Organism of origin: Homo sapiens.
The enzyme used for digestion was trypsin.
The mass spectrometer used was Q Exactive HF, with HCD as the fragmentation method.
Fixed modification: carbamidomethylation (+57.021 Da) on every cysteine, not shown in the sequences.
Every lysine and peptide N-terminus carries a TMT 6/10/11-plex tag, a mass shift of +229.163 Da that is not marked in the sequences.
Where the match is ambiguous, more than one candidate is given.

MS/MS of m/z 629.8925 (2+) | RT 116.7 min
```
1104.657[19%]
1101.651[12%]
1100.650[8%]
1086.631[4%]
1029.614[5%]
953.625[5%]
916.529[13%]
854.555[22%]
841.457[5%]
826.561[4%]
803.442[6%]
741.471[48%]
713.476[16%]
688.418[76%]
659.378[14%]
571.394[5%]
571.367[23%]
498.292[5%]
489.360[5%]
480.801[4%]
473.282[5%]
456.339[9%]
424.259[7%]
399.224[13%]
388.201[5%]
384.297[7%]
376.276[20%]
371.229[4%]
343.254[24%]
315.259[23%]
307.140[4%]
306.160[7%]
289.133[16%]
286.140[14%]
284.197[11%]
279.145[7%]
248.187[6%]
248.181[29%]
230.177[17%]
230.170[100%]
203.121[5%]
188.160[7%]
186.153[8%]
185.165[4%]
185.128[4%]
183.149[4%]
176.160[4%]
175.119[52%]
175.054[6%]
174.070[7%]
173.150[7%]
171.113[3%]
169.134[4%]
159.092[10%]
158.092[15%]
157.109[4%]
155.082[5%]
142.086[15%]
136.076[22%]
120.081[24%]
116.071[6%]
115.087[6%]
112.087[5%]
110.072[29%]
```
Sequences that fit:
1) IIDGLLVMR 99%
Monoisotopic mass: 1257.7682 Da; Matched intensity: 58%; Backbone bonds with an ion: 7 of 8; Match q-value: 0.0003; Protein: Peptidyl-prolyl cis-trans isomerase H (PPIH, O43447); Species: Homo sapiens; Neutral mass: 1257.770 Da; Stretches of unproven order: G4-L5
Interpreted peaks: 175.119 [y(1)], 306.160 [y(2)], 688.418 [y(6)], 803.442 [y(7)], 916.529 [y(8)], 343.254 [b(1)], 456.339 [b(2)], 571.367 [b(3)], 741.471 [b(5)], 854.555 [b(6)], 953.625 [b(7)], 157.109 [y(1)-H2O], 158.092 [y(1)-NH3], 289.133 [y(2)-NH3], 388.201 [y(3)-NH3], 315.259 [a(1)], 713.476 [a(5)], 826.561 [a(6)], 284.197 [int GLL], 286.140 [int IDG], 399.224 [int IDGL], 112.087 [imm. R-NH3], 230.170 [intact tag]